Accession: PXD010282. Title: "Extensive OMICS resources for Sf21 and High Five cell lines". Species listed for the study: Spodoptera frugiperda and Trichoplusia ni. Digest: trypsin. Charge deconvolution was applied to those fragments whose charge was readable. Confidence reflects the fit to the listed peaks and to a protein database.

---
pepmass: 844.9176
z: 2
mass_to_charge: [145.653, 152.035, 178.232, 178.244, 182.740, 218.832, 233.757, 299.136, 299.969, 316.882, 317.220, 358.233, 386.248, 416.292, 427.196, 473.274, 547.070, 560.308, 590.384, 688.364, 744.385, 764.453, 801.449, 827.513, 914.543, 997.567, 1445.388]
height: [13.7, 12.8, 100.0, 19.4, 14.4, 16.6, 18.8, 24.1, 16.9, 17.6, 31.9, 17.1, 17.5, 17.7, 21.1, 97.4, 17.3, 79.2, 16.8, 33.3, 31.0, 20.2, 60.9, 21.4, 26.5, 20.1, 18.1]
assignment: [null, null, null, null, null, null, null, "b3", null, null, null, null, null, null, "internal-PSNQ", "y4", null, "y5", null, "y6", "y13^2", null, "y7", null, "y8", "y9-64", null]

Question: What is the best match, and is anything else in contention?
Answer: NSPSNQM(ox)LIQSPQTK
Confidence in the match: 0.99

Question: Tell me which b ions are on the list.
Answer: b3.

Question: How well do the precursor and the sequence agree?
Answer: Computed m/z 844.9172, giving +0.4 ppm error.